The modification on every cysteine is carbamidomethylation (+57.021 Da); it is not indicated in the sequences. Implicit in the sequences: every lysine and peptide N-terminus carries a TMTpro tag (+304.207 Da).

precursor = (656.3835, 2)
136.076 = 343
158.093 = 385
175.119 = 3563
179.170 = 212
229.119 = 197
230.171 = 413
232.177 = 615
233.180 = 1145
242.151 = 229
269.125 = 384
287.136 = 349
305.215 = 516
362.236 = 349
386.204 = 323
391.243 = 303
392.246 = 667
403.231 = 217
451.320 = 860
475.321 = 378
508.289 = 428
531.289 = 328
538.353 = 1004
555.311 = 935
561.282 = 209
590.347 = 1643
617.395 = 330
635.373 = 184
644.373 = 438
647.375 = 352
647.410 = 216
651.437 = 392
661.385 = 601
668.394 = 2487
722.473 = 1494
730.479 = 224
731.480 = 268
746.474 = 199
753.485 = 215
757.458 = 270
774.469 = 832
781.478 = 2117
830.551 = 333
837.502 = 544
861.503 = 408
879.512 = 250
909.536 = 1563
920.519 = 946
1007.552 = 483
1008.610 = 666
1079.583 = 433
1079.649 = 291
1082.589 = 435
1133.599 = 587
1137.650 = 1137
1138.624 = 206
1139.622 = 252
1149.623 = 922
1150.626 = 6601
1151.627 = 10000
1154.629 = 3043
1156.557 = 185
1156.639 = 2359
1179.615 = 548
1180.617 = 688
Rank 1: SYLIQVER (confidence 0.99)
Mods: only the fixed ones
Elemental formula: C53[13C]7H99N13[15N]2O17
Monoisotopic mass: 1310.7519 Da
Mass error: +0.4 ppm
Share of listed intensity explained: 30%
Bond coverage: 7 of 7
Organism: Mus musculus
Measured neutral mass: 1310.752 Da
Order not fixed by the main ion series: none
Peak annotations: y1 (175.12) | b3 (668.39) | b4 (781.48) | b5 (909.54) | b7 (1137.65) | y7 (920.52) | b2 (555.31) | b1 (392.25) | b6 (1008.61) | whole tag (305.22) | y5 (644.37) | y1-NH3 (158.09) | precursor-H2O²⁺ (647.38) | y2-NH3 (287.14) | imm. Y (136.08) | y4 (531.29) | y3-NH3 (386.20) | y6 (757.46) | y3 (403.23) | a4 (753.49)

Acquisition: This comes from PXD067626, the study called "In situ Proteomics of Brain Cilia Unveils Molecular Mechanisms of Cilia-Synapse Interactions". Species sampled: Mus musculus. The sample: extract: streptavidin-enriched biotinylated proteins; fraction: fraction 6. For digestion, trypsin was used. The data were collected using HCD fragmentation.